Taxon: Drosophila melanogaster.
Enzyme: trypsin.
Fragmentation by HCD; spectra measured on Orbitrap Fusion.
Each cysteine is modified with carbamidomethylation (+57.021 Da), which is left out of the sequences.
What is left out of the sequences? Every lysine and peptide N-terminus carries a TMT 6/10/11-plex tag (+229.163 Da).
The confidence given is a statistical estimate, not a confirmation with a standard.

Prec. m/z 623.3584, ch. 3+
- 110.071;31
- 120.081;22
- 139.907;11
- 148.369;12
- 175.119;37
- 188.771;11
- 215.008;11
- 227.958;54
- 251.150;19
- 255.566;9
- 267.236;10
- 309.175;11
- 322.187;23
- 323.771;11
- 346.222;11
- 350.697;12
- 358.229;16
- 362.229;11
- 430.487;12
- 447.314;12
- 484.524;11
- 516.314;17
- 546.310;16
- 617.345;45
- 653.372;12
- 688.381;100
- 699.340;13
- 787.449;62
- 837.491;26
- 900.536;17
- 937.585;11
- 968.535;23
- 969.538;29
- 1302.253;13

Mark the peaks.
175.119 (y1); 516.314 (y4); 653.372 (y5); 837.491 (y7); 968.535 (y8); 358.229 (b1); 546.310 (b3); 617.345 (b4); 688.381 (b5); 787.449 (b6); 900.536 (b7); 251.150 (HL internal); 322.187 (LAH internal); 110.071 (H immonium)

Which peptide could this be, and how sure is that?
  QSTAAVIMLAHLLDR (0.99)

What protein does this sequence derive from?
Multifunctional protein r (r, P05990), residues 1609 to 1623 (shared; other genes: 1).

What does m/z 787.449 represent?
The peak at m/z 787.449 is assigned to b6, which represents the first 6 residues (QSTAAV), charge 1+.

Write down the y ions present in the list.
y1, y4, y5, y7 and y8.